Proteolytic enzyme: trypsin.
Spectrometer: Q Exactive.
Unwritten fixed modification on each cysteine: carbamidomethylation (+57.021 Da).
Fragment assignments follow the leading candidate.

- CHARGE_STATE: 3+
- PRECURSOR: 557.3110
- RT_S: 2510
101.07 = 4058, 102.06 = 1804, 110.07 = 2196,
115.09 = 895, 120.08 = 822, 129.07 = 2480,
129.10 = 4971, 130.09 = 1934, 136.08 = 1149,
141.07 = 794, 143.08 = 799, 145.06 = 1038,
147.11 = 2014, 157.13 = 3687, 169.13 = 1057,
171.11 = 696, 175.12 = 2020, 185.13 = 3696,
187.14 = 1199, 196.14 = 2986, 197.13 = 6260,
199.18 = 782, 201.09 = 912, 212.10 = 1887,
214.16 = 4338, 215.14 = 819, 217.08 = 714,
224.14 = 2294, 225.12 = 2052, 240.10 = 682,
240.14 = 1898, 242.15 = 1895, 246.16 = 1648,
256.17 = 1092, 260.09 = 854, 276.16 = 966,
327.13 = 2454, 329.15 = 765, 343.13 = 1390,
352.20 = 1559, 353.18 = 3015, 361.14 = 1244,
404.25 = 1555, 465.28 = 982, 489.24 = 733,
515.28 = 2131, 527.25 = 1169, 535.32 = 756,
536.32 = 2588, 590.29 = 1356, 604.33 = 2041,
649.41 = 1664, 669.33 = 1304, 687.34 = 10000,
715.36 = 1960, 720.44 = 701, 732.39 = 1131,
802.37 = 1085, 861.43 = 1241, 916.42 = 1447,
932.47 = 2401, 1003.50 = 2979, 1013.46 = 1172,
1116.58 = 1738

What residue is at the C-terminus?
Lysine (K)

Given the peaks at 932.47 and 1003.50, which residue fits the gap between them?
A residue mass of 71.04, that of alanine (A), matches the observed gap of 71.03.

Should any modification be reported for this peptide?
No, none to report.

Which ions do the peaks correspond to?
mz,ion
147.11,y1+ +K
276.16,y2+ +E
404.25,y3+ +K
604.33,y5+ +AE
732.39,y6+ +Q
861.43,y7+ +E
932.47,y8+ +A
1003.50,y9+ +A
1116.58,y10+ +L
242.15,b2+ +QL
129.10,y1-H2O+
130.09,y1-NH3+
515.28,y4-H2O+
715.36,y6-NH3+
224.14,b2-H2O+
225.12,b2-NH3+
352.20,b3-H2O+
353.18,b3-NH3+
465.28,b4-H2O+
536.32,b5-H2O+
649.41,b6-H2O+
720.44,b7-H2O+
214.16,a2+
256.17,int. ALA
329.15,int. AEQ
102.06,immonium E

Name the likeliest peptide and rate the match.
QLQIALAAEQAEKEK
Match probability: 0.99
Probably co-isolated: SGDTIAIPNDPTNEAR (3+, m/z 557.61): b2+ 145.06, y1+ 175.12, y2+ 246.16, b3+ 260.09, b4+ 361.14, y4+ 489.24, y5+ 590.29, y6+ 687.34, y7+ 802.37, y8+ 916.42, y9+ 1013.46